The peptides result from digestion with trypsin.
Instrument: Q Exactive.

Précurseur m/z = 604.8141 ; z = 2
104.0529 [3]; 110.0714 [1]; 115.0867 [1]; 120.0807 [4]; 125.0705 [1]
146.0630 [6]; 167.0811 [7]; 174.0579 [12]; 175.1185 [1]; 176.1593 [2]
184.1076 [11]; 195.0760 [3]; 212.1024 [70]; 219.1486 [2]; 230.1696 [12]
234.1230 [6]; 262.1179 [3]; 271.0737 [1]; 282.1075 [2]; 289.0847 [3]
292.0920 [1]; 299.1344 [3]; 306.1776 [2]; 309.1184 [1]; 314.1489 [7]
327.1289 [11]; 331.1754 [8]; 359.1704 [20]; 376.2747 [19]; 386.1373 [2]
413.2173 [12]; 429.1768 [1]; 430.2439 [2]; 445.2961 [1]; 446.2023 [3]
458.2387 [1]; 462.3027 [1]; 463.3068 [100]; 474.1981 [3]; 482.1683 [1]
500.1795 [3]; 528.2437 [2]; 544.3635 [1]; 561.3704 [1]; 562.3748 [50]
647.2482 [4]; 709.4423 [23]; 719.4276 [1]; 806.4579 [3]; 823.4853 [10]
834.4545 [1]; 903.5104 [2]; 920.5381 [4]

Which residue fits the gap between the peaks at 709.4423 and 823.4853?
Subtraction gives 114.0430, which matches the residue mass of asparagine (N) (114.0429).

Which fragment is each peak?
y1+ (376.2747), y2+ (463.3068), y3+ (562.3748), y4+ (709.4423), y5+ (823.4853), y6+ (920.5381), b1+ (174.0579), b2+ (289.0847), b3+ (386.1373), b4+ (500.1795), b5+ (647.2482), y2-H2O+ (445.2961), y3-H2O+ (544.3635), y5-NH3+ (806.4579), y6-NH3+ (903.5104), b2-H2O+ (271.0737), b4-H2O+ (482.1683), a1+ (146.0630), PN-CO internal (184.1076), PN internal (212.1024), NF-CO internal (234.1230), NF internal (262.1179), DPN internal (327.1289), PNF internal (359.1704), PNFV internal (458.2387), DPNF internal (474.1981), Imm-M (104.0529), Imm-F (120.0807), intact tag (230.1696)

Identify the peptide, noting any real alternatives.
[Acetyl]-MDPNFVSK[TMT6plex], probability 99%

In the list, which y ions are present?
y1, y2, y3, y4, y5 and y6.

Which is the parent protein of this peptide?
14-3-3 domain-containing protein (NEMVEDRAFT_v1g165473, A7S252), residues 1 to 8.

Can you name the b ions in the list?
b1, b2, b3, b4 and b5.